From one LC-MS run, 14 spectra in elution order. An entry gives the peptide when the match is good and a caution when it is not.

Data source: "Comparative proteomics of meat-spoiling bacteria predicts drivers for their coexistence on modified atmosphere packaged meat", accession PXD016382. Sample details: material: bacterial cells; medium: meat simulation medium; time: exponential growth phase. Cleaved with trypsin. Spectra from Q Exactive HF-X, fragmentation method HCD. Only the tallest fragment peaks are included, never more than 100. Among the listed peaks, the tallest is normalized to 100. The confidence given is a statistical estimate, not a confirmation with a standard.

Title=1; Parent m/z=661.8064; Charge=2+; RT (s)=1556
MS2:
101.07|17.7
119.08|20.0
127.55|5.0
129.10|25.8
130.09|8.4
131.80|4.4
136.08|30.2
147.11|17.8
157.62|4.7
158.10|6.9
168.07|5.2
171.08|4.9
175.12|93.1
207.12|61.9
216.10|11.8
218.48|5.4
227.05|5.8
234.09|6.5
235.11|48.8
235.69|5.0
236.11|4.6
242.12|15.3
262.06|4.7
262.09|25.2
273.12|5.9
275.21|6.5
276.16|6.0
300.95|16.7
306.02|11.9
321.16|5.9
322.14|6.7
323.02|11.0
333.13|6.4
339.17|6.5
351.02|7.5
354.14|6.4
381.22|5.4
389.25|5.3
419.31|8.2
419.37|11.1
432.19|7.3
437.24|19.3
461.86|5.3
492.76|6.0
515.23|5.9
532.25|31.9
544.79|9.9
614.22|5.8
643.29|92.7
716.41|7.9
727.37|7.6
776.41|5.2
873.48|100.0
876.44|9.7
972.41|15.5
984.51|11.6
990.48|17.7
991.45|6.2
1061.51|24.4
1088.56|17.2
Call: TC[+57.0215]ANC[+57.0215]AQQIEK
ID confidence: 90%
PTMs: carbamidomethylation on C2 and carbamidomethylation on C5
Cleavages seen: 7 of 10
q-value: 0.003
Residues the ladder does not order: T1-C2, A6-Q8
Interpreted peaks: 101.07 = immonium Q; 129.10 = y1-H2O; 130.09 = y1-NH3; 147.11 = y1; 234.09 = a2; 262.09 = b2; 276.16 = y2; 333.13 = b3; 389.25 = y3; 716.41 = y6; 876.44 = y7; 990.48 = y8; 1061.51 = y9

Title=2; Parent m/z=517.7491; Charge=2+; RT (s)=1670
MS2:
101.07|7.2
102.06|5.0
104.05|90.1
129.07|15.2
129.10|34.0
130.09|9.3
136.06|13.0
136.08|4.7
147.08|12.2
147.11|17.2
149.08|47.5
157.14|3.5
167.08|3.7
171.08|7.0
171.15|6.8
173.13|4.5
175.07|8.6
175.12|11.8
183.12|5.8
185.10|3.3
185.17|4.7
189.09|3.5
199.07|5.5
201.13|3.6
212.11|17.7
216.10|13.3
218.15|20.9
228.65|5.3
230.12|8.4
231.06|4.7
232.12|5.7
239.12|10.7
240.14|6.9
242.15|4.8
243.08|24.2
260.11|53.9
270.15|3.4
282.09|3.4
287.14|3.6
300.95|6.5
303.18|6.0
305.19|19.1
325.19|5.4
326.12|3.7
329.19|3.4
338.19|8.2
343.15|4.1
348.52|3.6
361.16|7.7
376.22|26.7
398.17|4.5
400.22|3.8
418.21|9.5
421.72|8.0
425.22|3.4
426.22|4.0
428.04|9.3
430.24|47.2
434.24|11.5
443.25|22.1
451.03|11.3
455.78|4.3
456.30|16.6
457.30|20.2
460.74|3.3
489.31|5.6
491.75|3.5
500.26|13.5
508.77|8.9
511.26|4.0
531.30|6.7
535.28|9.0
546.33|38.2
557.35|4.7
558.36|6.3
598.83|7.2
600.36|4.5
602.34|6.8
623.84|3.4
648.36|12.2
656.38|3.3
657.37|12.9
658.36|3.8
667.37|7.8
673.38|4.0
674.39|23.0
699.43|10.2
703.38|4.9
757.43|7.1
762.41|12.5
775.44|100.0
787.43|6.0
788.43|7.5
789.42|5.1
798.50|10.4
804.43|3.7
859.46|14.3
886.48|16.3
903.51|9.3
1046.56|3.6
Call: DDTTALN[+0.9840]GAR
ID confidence: 90%
PTMs: deamidation on N7
Cleavages seen: 7 of 9
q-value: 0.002
Residues the ladder does not order: G8-A9
Interpreted peaks: 175.12 = y1; 231.06 = b2; 303.18 = y3; 418.21 = y4; 531.30 = y5; 602.34 = y6; 703.38 = y7; 804.43 = y8

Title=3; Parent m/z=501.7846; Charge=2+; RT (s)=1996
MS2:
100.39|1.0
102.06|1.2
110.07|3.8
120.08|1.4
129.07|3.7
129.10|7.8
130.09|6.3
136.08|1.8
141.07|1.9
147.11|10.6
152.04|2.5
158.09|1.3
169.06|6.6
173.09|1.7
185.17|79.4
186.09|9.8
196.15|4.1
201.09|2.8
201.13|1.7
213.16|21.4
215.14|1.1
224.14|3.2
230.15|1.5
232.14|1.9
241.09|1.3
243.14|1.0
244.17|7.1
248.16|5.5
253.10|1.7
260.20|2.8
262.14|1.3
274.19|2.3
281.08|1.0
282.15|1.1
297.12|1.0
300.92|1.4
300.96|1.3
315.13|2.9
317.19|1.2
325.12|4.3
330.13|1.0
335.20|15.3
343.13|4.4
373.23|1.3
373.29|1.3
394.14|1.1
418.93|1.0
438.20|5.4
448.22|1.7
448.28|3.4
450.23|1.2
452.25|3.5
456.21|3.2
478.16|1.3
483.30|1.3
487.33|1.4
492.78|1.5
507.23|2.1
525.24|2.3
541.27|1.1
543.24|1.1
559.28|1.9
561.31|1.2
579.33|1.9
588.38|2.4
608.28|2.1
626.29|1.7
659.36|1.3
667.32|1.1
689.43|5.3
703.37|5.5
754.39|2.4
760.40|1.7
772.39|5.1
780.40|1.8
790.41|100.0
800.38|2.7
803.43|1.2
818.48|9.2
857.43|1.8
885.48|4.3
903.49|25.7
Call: VLSN[-17.0265]GTLSTK
ID confidence: 70%
Interpreted peaks: 129.10 = y1-H2O; 130.09 = y1-NH3; 147.11 = y1; 185.17 = a2; 201.13 = internal LS; 213.16 = b2; 215.14 = internal TL; 230.15 = y2-H2O; 248.16 = y2; 317.19 = y3-H2O; 335.20 = y3; 343.13 = internal SN[-17.0265]GT; 448.28 = y4; 452.25 = y9++; 492.78 = precursor-H2O++; 703.37 = y7; 772.39 = y8-H2O; 790.41 = y8; 885.48 = y9-H2O; 903.49 = y9

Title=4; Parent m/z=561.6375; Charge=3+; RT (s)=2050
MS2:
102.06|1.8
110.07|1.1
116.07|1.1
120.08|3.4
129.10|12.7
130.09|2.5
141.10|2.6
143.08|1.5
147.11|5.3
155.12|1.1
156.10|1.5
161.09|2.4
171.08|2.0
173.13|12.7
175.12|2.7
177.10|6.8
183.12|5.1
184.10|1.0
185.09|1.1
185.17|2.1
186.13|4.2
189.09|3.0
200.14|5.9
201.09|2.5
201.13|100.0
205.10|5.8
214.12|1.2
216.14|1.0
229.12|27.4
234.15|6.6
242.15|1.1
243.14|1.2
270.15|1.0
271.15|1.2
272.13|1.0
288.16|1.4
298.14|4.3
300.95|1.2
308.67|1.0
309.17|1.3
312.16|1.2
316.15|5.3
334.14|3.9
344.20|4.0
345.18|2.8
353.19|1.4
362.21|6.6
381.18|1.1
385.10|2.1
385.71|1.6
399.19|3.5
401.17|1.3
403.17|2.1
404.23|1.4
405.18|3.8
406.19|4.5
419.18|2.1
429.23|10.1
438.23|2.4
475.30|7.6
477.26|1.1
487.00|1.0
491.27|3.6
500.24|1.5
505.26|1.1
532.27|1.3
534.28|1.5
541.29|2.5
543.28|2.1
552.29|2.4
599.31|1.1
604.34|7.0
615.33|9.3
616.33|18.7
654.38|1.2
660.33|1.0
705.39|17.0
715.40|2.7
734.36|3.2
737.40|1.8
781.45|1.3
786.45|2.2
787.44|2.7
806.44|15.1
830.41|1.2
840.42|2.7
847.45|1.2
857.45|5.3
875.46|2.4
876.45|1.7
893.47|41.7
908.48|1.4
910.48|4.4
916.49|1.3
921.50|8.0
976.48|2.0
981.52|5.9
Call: AKLEC[+57.0215]VPTELHTQR picked at isotope +1
ID confidence: 40%
Interpreted peaks: 102.06 = immonium E; 110.07 = immonium H; 175.12 = y1; 183.12 = b2-NH3; 200.14 = b2; 271.15 = y4++; 404.23 = y3; 491.27 = y8++; 541.29 = y4; 654.38 = y5; 981.52 = y8

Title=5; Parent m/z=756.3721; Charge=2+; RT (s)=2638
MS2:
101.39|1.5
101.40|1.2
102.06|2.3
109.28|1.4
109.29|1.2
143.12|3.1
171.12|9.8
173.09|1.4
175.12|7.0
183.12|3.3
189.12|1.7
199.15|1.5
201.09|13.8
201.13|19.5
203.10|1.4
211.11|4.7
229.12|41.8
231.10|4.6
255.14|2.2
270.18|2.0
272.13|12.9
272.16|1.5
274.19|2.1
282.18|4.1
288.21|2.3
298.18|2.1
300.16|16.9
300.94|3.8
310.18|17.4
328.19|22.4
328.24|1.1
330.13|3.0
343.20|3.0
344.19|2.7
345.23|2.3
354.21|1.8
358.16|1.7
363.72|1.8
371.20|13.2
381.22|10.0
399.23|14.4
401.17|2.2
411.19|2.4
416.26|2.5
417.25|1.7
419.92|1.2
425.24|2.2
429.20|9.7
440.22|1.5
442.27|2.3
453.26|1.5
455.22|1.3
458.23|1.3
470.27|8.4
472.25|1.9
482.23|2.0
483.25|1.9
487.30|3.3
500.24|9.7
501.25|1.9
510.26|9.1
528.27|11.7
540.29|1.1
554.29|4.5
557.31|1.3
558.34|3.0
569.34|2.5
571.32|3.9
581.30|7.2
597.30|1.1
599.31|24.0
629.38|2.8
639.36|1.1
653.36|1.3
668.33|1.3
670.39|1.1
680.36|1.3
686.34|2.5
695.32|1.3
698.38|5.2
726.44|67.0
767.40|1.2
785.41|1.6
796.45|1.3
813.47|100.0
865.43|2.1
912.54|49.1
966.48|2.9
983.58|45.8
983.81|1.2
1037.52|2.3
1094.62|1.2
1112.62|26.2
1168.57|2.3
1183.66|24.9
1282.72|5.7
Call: no reliable match

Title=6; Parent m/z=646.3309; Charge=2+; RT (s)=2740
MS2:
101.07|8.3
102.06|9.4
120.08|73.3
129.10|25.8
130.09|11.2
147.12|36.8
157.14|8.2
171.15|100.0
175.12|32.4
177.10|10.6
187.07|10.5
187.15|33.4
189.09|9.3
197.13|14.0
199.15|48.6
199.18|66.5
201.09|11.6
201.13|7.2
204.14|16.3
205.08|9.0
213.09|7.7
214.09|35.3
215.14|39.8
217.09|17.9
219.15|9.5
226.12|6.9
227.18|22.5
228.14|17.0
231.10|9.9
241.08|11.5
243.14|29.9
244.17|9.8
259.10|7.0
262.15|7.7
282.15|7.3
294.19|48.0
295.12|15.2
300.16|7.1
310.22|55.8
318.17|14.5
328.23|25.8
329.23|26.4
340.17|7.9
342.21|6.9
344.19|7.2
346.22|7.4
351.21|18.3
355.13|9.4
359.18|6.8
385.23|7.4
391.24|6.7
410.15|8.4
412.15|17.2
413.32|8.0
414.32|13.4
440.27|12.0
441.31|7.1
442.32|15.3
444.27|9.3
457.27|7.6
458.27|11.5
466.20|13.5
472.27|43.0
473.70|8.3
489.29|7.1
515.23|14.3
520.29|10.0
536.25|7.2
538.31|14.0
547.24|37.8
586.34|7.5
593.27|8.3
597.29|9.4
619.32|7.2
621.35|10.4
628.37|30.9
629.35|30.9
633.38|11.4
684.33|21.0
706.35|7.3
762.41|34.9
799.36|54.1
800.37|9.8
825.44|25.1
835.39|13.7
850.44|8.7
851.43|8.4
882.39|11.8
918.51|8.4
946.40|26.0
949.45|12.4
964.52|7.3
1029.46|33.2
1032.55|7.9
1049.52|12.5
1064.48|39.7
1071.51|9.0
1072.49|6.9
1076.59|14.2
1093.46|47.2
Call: EENGVEIEMIK picked at isotope +1
ID confidence: 90%
PTMs: none
Cleavages seen: 7 of 10
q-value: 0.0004
Residues the ladder does not order: G4-V5, M9-I10
Interpreted peaks: 102.06 = a1; 129.10 = y1-H2O; 130.09 = y1-NH3; 147.12 = y1; 231.10 = a2; 241.08 = b2-H2O; 259.10 = b2; 355.13 = b3-H2O; 391.24 = y3; 412.15 = b4-H2O; 520.29 = y4; 633.38 = y5; 762.41 = y6; 882.39 = b8-H2O; 918.51 = y8; 1032.55 = y9

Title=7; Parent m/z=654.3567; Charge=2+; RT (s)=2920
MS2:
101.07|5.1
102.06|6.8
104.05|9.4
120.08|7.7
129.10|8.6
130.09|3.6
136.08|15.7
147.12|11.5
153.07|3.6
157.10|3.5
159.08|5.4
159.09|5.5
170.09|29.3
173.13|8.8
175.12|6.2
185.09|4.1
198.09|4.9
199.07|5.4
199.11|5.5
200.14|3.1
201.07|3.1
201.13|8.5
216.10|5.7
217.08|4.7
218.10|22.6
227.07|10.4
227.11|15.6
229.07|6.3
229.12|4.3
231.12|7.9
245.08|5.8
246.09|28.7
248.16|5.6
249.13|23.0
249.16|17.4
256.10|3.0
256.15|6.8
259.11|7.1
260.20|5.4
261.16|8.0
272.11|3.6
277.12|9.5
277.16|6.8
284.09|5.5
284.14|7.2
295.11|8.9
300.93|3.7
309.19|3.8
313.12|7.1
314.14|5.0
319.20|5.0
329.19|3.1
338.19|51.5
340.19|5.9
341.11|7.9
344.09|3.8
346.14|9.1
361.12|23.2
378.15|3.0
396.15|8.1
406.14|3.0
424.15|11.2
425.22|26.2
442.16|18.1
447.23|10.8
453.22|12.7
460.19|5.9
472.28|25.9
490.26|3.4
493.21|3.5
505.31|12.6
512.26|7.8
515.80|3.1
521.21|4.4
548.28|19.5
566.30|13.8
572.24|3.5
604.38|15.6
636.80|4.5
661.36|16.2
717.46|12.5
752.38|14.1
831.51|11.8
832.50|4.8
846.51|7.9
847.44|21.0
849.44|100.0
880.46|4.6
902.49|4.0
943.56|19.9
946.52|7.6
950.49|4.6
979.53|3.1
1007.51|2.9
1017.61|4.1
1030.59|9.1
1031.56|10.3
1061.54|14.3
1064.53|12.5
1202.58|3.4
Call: EFSPEIVSVATK picked at isotope +1
ID confidence: 99%
PTMs: none
Cleavages seen: 9 of 11
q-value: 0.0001
Residues the ladder does not order: E1-F2, S8-V9
Interpreted peaks: 102.06 = a1; 120.08 = immonium F; 129.10 = y1-H2O; 130.09 = y1-NH3; 147.12 = y1; 248.16 = y2; 249.13 = a2; 259.11 = b2-H2O; 277.12 = b2; 319.20 = y3; 346.14 = b3-H2O; 472.28 = y9++; 505.31 = y5; 515.80 = y10++; 572.24 = b5-H2O; 604.38 = y6; 717.46 = y7; 846.51 = y8; 943.56 = y9; 1030.59 = y10

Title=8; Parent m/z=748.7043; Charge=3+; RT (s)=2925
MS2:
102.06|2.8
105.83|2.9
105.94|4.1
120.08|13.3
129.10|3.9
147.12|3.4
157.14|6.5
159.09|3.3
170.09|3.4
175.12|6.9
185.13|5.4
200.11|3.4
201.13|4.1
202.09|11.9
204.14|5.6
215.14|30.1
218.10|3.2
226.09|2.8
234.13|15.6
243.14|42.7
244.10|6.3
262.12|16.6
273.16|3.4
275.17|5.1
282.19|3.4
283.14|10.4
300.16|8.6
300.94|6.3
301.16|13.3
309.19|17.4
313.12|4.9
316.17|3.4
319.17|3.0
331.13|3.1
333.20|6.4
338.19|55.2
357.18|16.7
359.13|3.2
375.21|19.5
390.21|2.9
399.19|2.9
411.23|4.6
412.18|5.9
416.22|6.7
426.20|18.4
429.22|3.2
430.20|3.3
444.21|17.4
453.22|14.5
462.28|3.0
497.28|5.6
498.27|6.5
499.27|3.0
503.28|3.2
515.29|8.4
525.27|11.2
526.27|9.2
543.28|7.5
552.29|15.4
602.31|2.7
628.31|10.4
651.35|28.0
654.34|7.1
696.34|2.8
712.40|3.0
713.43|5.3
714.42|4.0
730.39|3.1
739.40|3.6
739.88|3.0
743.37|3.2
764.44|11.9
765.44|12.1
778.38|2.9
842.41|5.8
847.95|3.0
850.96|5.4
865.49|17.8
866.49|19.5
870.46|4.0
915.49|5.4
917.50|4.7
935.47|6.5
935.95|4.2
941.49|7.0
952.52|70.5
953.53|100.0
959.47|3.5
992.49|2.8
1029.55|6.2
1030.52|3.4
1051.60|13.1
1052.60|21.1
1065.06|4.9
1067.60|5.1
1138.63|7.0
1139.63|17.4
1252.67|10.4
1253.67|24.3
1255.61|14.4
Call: NFLWGAAASAPQTEGHSLSN[+0.9840]GK
ID confidence: 85%
PTMs: deamidation on N20
Cleavages seen: 8 of 21
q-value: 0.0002
Residues the ladder does not order: N1-F2, G5-A6, A7-A10, P11-S19
Interpreted peaks: 102.06 = immonium E; 120.08 = immonium F; 129.10 = y1-H2O; 147.12 = y1; 159.09 = immonium W; 204.14 = y2; 234.13 = a2; 262.12 = b2; 301.16 = y3-H2O; 319.17 = y3; 375.21 = b3; 543.28 = b4-H2O; 628.31 = y12++; 778.38 = y16++; 842.41 = y18++; 1255.61 = y12

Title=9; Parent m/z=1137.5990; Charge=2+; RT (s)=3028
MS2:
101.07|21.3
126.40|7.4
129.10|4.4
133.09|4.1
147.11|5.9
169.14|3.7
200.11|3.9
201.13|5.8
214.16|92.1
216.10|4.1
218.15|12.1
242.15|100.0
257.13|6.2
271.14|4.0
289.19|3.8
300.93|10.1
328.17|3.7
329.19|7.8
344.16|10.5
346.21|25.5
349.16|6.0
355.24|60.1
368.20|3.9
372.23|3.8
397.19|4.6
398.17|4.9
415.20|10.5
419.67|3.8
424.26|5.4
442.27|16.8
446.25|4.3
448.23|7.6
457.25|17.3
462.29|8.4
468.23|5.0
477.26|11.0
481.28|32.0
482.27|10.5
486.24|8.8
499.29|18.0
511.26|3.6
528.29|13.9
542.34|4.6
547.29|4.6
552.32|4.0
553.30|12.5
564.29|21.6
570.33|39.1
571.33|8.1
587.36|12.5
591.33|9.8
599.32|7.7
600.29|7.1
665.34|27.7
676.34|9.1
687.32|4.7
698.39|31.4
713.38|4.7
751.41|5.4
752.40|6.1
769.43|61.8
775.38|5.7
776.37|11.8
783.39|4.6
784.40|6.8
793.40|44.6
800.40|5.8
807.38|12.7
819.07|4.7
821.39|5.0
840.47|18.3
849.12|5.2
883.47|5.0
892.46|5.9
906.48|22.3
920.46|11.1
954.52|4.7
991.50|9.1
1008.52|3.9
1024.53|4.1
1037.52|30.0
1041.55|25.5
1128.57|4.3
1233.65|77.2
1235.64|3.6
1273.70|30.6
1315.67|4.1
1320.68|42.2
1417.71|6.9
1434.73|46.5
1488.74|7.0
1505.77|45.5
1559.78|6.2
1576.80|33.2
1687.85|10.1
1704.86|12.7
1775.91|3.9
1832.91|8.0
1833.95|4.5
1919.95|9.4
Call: [+57.0215]-AILSGAQAANSPVMIQTSMGAAK
ID confidence: 70%
Interpreted peaks: 101.07 = a1; 129.10 = y1-H2O; 147.11 = y1; 200.11 = internal AQ; 201.13 = y2-NH3; 214.16 = a2; 216.10 = internal SGA; 218.15 = y2; 242.15 = b2; 257.13 = internal GAQ; 271.14 = internal AQA; 289.19 = y3; 328.17 = internal GAQA; 329.19 = y4-NH3; 344.16 = internal SGAQ; 346.21 = y4; 355.24 = b3; 424.26 = b4-H2O; 442.27 = b4; 477.26 = y5; 481.28 = b5-H2O; 499.29 = b5; 542.34 = a6; 552.32 = b6-H2O; 564.29 = y6; 570.33 = b6; 665.34 = y7; 698.39 = b7; 751.41 = b8-H2O; 752.40 = b8-NH3; 769.43 = b8; 775.38 = y8-H2O; 776.37 = y8-NH3; 793.40 = y8; 840.47 = b9; 906.48 = y9; 954.52 = b10; 1024.53 = b11-NH3; 1037.52 = y10; 1041.55 = b11; 1233.65 = y12; 1320.68 = y13; 1417.71 = y14-NH3; 1434.73 = y14; 1488.74 = y15-NH3; 1505.77 = y15; 1559.78 = y16-NH3; 1576.80 = y16; 1687.85 = y17-NH3; 1704.86 = y17; 1775.91 = y18; 1832.91 = y19; 1919.95 = y20

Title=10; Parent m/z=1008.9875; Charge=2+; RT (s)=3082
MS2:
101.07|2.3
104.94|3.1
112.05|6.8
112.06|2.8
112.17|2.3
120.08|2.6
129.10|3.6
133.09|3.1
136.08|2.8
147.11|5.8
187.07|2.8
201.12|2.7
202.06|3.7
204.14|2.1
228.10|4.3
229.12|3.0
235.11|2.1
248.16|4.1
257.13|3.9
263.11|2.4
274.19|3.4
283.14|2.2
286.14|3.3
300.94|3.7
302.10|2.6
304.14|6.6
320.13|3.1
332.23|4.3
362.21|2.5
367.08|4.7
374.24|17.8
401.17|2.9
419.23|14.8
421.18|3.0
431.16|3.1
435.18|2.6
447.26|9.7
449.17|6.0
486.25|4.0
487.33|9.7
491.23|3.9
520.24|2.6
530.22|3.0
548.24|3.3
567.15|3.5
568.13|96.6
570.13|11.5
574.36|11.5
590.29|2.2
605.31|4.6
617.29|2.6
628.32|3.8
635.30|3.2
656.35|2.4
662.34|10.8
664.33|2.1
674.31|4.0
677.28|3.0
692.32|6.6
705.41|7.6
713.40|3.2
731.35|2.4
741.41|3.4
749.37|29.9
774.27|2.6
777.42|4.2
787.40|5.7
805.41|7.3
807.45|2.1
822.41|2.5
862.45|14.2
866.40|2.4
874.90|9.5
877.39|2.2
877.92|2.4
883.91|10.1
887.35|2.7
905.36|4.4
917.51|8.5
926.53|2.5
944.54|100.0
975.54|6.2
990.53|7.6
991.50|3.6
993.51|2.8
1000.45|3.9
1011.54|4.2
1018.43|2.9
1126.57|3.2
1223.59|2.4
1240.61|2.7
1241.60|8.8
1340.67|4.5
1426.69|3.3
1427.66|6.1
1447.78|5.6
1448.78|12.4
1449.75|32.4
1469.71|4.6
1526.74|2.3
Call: FDGEVEVNDGFFNVN[+0.9840]GKK picked at isotope +1
ID confidence: 55%
Interpreted peaks: 120.08 = immonium F; 129.10 = y1-H2O; 147.11 = y1; 235.11 = a2; 263.11 = b2; 320.13 = b3; 332.23 = y3; 421.18 = a4; 431.16 = b4-H2O; 447.26 = y4; 449.17 = b4; 520.24 = a5; 548.24 = b5; 677.28 = b6; 807.45 = y7; 1011.54 = y9; 1126.57 = y10; 1223.59 = y11-NH3; 1240.61 = y11

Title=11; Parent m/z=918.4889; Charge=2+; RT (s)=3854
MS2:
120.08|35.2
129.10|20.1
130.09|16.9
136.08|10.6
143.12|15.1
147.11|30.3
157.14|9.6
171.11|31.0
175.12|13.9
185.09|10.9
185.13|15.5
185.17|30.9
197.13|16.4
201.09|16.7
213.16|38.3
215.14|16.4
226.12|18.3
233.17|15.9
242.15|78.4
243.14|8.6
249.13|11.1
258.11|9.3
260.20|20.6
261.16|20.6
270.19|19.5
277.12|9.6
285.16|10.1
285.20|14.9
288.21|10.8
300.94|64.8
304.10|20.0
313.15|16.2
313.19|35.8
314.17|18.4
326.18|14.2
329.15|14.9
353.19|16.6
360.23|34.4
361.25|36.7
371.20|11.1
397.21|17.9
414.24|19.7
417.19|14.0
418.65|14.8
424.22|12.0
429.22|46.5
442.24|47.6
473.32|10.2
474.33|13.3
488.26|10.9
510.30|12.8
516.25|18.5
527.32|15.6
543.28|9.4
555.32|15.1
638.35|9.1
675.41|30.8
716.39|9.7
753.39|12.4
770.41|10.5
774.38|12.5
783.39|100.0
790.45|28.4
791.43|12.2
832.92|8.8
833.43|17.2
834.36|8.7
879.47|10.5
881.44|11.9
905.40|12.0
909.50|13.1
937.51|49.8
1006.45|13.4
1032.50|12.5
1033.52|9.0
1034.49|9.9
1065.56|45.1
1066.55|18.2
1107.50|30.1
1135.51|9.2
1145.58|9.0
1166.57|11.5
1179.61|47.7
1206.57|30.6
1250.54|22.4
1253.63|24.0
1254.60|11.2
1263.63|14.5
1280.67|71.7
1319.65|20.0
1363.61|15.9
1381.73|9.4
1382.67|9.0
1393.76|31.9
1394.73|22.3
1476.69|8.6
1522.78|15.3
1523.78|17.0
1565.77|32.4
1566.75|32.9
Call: GALAELTNQFDSNLTIK picked at isotope +1
ID confidence: 90%
PTMs: none
Cleavages seen: 13 of 16
Residues the ladder does not order: G1-L3, S12-N13
Interpreted peaks: 120.08 = immonium F; 129.10 = y1-H2O; 130.09 = y1-NH3; 147.11 = y1; 242.15 = b3; 260.20 = y2; 285.20 = a4; 313.19 = b4; 314.17 = internal LAE; 361.25 = y3; 414.24 = a5; 424.22 = b5-H2O; 442.24 = b5; 474.33 = y4; 527.32 = a6; 555.32 = b6; 638.35 = b7-H2O; 675.41 = y6; 753.39 = b8-NH3; 770.41 = b8; 790.45 = y7; 881.44 = b9-NH3; 937.51 = y8; 1065.56 = y9; 1179.61 = y10; 1263.63 = y11-NH3; 1280.67 = y11; 1393.76 = y12; 1522.78 = y13; 1523.78 = y13 isotope

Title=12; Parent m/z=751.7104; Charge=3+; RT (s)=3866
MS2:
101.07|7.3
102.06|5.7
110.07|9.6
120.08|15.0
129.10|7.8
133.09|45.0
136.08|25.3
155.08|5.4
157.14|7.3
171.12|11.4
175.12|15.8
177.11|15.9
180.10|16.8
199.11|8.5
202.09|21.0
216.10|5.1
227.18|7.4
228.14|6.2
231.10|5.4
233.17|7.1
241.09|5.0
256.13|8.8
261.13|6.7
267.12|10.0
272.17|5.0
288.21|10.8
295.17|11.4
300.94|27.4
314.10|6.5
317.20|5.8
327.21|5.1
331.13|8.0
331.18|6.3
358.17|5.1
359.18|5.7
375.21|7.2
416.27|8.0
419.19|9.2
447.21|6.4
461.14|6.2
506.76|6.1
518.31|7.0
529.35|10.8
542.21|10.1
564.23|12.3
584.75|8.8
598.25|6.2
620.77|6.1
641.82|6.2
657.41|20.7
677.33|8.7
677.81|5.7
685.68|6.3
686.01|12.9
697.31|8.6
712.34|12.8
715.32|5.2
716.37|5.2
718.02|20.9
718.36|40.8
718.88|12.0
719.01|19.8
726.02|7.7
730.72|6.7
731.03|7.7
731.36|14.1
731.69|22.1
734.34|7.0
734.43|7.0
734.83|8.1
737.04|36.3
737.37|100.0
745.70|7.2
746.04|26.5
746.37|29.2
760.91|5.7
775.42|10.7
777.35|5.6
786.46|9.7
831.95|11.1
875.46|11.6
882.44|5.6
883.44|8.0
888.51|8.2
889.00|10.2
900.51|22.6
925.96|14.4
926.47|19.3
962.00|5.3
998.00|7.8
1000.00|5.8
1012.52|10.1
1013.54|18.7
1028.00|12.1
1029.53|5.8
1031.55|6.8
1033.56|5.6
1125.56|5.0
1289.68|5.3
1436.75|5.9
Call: TPGFSGADLENLLNEGALVAAR and a calcium ion in place of two protons (+37.947 Da), position not fixed by the fragments
ID confidence: 90%
Interpreted peaks: 102.06 = immonium E; 120.08 = immonium F; 171.12 = a2; 175.12 = y1; 199.11 = b2; 228.14 = a3; 256.13 = b3; 317.20 = y3; 416.27 = y4; 529.35 = y5; 657.41 = y7; 685.68 = y20+++; 686.01 = y20+++ isotope; 718.02 = y21+++; 718.36 = y21+++ isotope; 745.70 = precursor-H2O+++; 746.04 = precursor-NH3+++; 786.46 = y8; 882.44 = y17++; 900.51 = y9; 925.96 = y18++; 1028.00 = y20++

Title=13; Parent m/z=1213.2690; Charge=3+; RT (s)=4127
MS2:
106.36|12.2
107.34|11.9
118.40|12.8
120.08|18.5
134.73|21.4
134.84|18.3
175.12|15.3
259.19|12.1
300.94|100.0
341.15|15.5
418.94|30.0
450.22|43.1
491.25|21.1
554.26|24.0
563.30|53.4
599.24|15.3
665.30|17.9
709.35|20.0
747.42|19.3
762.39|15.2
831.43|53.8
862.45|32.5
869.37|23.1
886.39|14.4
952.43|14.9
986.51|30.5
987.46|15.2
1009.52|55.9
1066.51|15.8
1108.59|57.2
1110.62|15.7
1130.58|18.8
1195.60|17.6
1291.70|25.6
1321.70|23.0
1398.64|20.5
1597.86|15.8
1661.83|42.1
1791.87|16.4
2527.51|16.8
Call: QDGTNAGELTLNDSIFGIEPNENVVFDAIIM[+15.9949]QR picked at isotope +1
ID confidence: 65%
Other candidates: QDGTNAGELTLN[+0.9840]DSIFGIEPNENVVFDAIIM[+15.9949]QR, 25%
A deamidated peptide is hard to tell from a heavier isotope of the unmodified one.
Interpreted peaks, taking the likeliest candidate: 120.08 = immonium F; 175.12 = y1; 450.22 = y3; 554.26 = internal PNENV; 563.30 = y4; 747.42 = y6; 831.43 = y14++; 862.45 = y7; 869.37 = b9-NH3; 886.39 = b9; 987.46 = b10; 1009.52 = y8; 1108.59 = y9; 1321.70 = y11; 1398.64 = b14-H2O; 1661.83 = y14

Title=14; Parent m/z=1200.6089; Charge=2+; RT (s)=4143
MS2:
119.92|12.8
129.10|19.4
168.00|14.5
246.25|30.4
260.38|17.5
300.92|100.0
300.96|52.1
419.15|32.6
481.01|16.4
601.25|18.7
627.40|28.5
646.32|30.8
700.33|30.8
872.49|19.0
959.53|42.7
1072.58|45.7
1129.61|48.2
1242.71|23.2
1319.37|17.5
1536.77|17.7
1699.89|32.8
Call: GLDEADVYFM[+15.9949]LGISLLNQGEAK picked at isotope +1
ID confidence: 90%
PTMs: oxidation on M10
Cleavages seen: 7 of 21
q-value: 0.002
Residues the ladder does not order: G1-D6, Y8-M10, G12-I13, N17-K22
Interpreted peaks: 129.10 = y1-H2O; 601.25 = b6; 646.32 = y6; 700.33 = b7; 872.49 = y8; 959.53 = y9; 1129.61 = y11; 1242.71 = y12; 1699.89 = y15